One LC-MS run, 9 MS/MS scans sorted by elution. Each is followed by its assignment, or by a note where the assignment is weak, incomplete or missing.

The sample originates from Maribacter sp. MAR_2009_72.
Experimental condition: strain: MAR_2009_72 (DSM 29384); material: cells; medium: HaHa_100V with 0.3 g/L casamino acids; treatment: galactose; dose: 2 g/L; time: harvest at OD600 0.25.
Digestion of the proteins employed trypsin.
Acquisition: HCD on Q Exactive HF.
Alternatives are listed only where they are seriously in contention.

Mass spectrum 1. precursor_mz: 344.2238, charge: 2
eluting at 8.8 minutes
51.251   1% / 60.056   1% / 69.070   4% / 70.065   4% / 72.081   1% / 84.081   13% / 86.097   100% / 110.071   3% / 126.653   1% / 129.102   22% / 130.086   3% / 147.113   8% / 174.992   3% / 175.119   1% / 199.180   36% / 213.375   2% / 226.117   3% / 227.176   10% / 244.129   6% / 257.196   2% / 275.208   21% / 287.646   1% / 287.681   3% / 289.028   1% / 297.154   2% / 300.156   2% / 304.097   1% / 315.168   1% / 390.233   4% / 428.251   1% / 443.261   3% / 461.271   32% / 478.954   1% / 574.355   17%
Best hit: LLAGVSK, medium, 65%
Measured neutral mass: 686.433 Da
Fragment annotation: y1 = 147.113, y4 = 390.233, y5 = 461.271, y6 = 574.355, y6 2+ = 287.681, b2 = 227.176, y1-H2O = 129.102, y1-NH3 = 130.086, y5-H2O = 443.261, a2 = 199.180, internal GVS-H2O = 226.117, internal GVS = 244.129, internal AGVS = 315.168, imm V = 72.081, imm K-NH3 = 84.081, imm L/I = 86.097

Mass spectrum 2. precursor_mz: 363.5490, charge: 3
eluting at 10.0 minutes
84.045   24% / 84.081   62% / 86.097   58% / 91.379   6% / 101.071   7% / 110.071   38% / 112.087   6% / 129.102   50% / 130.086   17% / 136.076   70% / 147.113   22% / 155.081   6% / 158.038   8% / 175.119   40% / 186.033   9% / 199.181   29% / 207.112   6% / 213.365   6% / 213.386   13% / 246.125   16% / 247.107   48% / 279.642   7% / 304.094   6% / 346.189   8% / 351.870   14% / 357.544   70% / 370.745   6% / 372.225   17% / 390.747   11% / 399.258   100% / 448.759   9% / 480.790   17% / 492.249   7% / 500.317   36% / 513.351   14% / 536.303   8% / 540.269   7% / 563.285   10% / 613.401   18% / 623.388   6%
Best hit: QYGARPLKR, fairly high, 90%
Precursor mass error: +0.1 ppm
Cleavages seen: 5 of 8
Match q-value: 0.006
Measured neutral mass: 1087.625 Da
Order taken from the database: A4-R5, P6-K8
Fragment annotation: y1 = 175.119, y4 = 513.351, y6 2+ = 370.745, y7 2+ = 399.258, y8 2+ = 480.790, y7-NH3 2+ = 390.747, b5-H2O 2+ = 279.642, b8-H2O 2+ = 448.759, a1 = 101.071, precursor-H2O 3+ = 357.544, imm Q-NH3 = 84.045, imm K-NH3 = 84.081, imm L/I = 86.097, imm R-NH3 = 112.087, imm Y = 136.076

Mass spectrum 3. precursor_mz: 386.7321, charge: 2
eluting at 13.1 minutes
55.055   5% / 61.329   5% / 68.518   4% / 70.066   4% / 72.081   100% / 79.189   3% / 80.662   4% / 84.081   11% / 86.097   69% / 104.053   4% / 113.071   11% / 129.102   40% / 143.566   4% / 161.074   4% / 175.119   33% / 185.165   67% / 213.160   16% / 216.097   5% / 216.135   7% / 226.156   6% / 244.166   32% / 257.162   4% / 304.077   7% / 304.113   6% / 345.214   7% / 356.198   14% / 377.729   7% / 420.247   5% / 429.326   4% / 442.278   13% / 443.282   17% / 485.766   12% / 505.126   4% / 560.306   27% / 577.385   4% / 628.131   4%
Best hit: no confident match
Measured neutral mass: 771.450 Da

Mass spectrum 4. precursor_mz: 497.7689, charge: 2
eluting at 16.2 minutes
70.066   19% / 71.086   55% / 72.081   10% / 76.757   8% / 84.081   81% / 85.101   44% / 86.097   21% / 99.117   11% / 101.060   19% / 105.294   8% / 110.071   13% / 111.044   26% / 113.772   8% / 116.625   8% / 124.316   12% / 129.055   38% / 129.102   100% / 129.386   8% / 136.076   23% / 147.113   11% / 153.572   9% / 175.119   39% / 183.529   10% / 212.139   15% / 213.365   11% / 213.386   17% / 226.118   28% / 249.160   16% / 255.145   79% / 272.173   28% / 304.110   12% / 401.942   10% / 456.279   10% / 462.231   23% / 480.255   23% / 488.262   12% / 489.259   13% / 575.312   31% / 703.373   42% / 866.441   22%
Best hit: KYQLSAER, fairly high, 95%
Precursor mass error: -1.1 ppm
Cleavages seen: 5 of 7
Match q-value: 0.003
Measured neutral mass: 993.523 Da
Order taken from the database: S5-E7
Fragment annotation: y1 = 175.119, y4 = 462.231, y5 = 575.312, y6 = 703.373, y7 = 866.441, precursor-NH3 2+ = 489.259, imm K-NH3 = 84.081, imm L/I = 86.097, imm Y = 136.076

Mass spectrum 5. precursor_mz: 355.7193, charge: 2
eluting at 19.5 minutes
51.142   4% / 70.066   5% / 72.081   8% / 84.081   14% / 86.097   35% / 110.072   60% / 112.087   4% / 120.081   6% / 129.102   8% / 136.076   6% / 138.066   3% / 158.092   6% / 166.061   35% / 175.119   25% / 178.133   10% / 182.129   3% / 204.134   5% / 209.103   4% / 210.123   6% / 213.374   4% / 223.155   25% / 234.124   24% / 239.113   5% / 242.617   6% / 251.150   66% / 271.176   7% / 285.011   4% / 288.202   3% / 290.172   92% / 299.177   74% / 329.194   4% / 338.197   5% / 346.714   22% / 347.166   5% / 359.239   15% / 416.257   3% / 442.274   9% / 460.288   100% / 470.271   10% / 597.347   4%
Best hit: not identified
Measured neutral mass: 709.424 Da

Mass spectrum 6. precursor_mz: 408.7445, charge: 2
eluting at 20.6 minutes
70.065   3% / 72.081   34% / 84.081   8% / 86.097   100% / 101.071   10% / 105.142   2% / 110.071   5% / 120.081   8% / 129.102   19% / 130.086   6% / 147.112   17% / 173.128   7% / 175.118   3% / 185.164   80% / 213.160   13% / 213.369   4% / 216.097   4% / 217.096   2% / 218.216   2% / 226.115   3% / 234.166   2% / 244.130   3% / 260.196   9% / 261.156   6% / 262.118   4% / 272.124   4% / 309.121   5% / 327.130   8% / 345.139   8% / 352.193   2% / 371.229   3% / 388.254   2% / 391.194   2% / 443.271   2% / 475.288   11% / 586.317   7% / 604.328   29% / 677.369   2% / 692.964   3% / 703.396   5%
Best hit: LVESQLK, high, 98%
Precursor mass error: -1.0 ppm
Cleavages seen: 6 of 6
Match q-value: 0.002
Measured neutral mass: 815.474 Da
Order taken from the database: none
Fragment annotation: y1 = 147.112, y2 = 260.196, y3 = 388.254, y4 = 475.288, y5 = 604.328, y6 = 703.396, b2 = 213.160, y1-H2O = 129.102, y1-NH3 = 130.086, y3-NH3 = 371.229, y5-H2O = 586.317, a2 = 185.164, internal SQ = 216.097, internal ESQ-H2O = 327.130, internal ESQ = 345.139, imm V = 72.081, imm K-NH3 = 84.081, imm L/I = 86.097, imm Q = 101.071

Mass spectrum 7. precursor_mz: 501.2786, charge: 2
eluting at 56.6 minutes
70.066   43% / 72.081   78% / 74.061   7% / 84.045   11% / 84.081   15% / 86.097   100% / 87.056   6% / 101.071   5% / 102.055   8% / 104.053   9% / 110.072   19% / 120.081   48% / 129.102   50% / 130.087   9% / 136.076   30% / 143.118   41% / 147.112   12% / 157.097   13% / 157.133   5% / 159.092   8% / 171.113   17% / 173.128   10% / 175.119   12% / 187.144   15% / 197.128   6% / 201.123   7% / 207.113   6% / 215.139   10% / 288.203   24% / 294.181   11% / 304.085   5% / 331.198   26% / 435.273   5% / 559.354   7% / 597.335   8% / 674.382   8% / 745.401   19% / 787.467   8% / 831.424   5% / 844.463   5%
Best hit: GIAYGFVFK, low, 50%
Measured neutral mass: 1000.543 Da
Fragment annotation: y1 = 147.112, y2 = 294.181, y5 = 597.335, y7 = 831.424, b2 = 171.113, y1-H2O = 129.102, y1-NH3 = 130.087, a2 = 143.118, imm V = 72.081, imm K-NH3 = 84.081, imm L/I = 86.097, imm F = 120.081, imm Y = 136.076

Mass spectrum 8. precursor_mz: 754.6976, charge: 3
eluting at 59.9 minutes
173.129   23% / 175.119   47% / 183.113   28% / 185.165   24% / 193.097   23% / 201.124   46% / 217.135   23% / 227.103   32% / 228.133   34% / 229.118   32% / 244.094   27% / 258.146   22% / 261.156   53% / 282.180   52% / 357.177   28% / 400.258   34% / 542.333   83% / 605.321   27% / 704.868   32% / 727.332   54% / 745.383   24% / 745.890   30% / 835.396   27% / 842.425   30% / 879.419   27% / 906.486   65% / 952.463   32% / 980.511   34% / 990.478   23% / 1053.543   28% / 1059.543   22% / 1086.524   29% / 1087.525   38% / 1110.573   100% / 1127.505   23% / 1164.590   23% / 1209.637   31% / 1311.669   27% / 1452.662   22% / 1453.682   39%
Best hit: unknown
Measured neutral mass: 2261.071 Da

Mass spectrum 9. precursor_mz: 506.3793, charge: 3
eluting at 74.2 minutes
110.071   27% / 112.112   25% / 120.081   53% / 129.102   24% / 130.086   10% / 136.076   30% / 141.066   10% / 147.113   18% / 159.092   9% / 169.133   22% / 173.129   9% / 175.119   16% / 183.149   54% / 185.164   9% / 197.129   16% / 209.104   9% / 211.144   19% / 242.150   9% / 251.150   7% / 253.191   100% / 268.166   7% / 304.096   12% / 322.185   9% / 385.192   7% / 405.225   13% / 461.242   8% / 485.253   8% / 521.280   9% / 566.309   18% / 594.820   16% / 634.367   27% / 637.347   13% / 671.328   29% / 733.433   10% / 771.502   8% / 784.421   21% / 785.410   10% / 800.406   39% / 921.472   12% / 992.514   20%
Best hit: unassigned
Measured neutral mass: 1516.116 Da